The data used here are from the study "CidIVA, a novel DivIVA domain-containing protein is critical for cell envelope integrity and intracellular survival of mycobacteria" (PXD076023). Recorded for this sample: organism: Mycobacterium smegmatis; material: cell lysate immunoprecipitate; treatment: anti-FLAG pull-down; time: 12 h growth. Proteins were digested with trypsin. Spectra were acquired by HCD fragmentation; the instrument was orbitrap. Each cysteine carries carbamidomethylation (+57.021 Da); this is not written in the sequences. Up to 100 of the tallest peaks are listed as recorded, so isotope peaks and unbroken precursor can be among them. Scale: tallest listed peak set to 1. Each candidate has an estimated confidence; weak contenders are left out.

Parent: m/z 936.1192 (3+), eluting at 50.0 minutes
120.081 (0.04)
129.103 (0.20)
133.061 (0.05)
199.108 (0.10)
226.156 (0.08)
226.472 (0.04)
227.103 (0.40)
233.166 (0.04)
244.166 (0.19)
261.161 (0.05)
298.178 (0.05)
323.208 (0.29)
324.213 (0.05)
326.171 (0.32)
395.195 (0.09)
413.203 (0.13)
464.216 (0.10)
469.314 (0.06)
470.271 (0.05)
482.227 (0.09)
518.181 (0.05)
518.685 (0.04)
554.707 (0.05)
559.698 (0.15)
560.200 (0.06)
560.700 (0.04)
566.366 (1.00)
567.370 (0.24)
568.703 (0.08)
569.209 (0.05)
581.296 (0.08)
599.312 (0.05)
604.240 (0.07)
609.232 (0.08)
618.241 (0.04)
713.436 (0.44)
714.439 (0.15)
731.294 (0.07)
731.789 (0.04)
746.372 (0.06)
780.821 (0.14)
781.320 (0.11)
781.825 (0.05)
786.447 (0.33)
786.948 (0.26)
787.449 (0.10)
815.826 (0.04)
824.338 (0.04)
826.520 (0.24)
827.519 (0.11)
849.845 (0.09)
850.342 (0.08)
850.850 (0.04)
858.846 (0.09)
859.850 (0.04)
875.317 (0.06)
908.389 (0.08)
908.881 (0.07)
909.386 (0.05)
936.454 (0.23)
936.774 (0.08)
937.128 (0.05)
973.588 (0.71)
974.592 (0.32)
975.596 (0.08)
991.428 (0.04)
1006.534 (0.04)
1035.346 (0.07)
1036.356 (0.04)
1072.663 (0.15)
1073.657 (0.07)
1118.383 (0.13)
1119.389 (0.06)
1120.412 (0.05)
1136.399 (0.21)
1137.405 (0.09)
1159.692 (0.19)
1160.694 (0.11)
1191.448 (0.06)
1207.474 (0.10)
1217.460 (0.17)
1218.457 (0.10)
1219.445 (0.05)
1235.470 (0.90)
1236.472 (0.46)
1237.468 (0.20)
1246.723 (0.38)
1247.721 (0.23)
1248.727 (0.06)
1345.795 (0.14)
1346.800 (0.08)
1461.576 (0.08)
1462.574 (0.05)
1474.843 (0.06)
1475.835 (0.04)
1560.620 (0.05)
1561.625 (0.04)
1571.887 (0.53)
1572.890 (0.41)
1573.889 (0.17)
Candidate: GPPCPPCPAPEFEGGPSVFLFPPKPK
Certainty: high
Calculated mass: 2805.3659 Da | Explained intensity: 34% | Backbone bonds with an ion: 8 of 25 | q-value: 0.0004 | Precursor neutral mass: 2805.336 Da | Termini: one end was not made by the enzyme | Order not fixed by the main ion series: G1-P16, P23-K24, P25-K26
Identified fragments:
imm F: 120.08
y1-H2O: 129.10
y2-H2O: 226.16
y2: 244.17
int. PPK: 323.21
int. PPK iso1: 324.21
int. PAPE: 395.20
y4: 469.31
y5: 566.37
y5 iso1: 567.37
y6: 713.44
y6 iso1: 714.44
y7: 826.52
y7 iso1: 827.52
y8: 973.59
y8 iso1: 974.59
y8 iso2: 975.60
y9: 1072.66
y9 iso1: 1073.66
y10: 1159.69
y10 iso1: 1160.69